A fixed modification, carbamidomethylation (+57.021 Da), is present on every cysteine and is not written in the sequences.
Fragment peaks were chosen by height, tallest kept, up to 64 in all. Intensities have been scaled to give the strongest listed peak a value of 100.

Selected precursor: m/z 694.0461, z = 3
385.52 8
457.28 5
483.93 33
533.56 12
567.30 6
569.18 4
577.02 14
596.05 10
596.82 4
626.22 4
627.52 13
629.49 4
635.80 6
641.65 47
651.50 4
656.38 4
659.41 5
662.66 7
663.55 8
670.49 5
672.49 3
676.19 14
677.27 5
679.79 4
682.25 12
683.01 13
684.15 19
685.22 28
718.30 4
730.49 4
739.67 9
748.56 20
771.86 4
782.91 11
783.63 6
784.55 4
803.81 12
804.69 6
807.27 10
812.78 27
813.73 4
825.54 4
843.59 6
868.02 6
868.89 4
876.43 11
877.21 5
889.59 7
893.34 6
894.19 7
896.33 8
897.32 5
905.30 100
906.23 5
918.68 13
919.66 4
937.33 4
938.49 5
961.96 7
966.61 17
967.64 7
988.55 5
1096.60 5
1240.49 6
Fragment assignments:
m/z 457.28: b5
m/z 483.93: y8++
m/z 533.56: y9++
m/z 567.30: b6-H2O
m/z 577.02: y10++
m/z 627.52: y11++
m/z 641.65: y17+++
m/z 684.15: y12++
m/z 748.56: y13++
m/z 812.78: y14++
m/z 876.43: y15++
m/z 896.33: y16-H2O++ or y16-NH3++
m/z 905.30: y16++
m/z 966.61: y8
m/z 967.64: y8 13C
m/z 1096.60: b11-H2O
ID: ASIGQQELTSVPVHIIMTR
Estimated probability: 99%
Could also be: nothing close
Modifications: none
Elemental formula: C90H154N26O28S
Calculated monoisotopic mass: 2079.1147 Da
Mass error: +0.9 ppm
Matched intensity: 51%
Bond coverage: 10 of 18
From protein: Transcriptional repressor CcpN (ccpN, O34994)
Position in protein: 132-150
Protein's organism: Bacillus subtilis
Measured neutral mass: 2079.116 Da
Stretches of unproven order: A1-S2, P12-R19

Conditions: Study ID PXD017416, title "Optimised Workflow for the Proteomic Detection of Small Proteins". Organism of origin: Bacillus subtilis subsp. subtilis str. 168. For digestion, trypsin was used. Fragmentation = CID. Low-resolution MS/MS; allow 0.5 m/z on fragment masses.